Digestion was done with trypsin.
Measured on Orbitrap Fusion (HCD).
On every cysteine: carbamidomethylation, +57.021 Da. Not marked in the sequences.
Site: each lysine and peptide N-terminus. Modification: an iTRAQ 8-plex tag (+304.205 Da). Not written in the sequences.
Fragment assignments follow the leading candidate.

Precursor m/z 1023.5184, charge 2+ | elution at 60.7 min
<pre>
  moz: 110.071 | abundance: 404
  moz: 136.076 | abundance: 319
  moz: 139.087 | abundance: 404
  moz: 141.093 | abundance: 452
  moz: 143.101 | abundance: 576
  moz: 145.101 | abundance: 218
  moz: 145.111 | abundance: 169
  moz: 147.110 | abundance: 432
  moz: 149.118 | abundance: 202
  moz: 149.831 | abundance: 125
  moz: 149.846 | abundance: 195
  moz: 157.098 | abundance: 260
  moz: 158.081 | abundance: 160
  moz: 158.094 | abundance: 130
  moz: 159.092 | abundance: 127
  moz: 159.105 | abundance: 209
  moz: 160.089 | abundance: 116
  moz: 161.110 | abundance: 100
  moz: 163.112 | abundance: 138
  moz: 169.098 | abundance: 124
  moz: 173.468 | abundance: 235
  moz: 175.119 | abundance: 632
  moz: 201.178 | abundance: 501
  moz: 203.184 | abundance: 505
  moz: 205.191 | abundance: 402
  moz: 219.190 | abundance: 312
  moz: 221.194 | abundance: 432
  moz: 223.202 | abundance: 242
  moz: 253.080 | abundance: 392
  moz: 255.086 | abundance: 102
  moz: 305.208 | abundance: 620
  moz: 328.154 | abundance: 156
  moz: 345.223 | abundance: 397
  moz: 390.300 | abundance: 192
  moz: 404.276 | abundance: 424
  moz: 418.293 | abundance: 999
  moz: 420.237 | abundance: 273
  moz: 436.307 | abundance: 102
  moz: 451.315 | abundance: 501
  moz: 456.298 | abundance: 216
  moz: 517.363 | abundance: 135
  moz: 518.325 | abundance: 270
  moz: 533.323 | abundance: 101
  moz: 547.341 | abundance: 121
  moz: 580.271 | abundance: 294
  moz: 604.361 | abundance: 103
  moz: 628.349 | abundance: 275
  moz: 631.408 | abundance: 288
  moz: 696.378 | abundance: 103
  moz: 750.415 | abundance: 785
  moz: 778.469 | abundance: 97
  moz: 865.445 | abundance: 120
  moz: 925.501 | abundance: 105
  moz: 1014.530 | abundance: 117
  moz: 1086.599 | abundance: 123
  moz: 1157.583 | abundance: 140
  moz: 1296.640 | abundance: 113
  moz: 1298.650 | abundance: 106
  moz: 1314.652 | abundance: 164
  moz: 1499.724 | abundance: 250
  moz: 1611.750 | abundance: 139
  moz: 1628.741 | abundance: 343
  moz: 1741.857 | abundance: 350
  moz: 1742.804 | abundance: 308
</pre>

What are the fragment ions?
175.119: y1 | 345.223: y3 | 750.415: y6 | 865.445: y7 | 1314.652: y11 | 1499.724: y13 | 1628.741: y14 | 418.293: b1 | 547.341: b2 | 604.361: b3 | 1296.640: b9 | 158.094: y1-NH3 | 1611.750: y14-NH3 | 390.300: a1 | 1014.530: precursor-H2O²⁺ | 136.076: imm. Y

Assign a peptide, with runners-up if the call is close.
IQ(+0.98)GQGTYQDYLEGLR
Probability: 0.99
Runners-up: nothing close

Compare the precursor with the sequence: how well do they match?
The calculated value is m/z 1023.5259, and the resulting error is -7.3 ppm.

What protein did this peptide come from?
Myosin light chain 6B (MYL6B, A0A8D0SAV9), residues 153 to 167.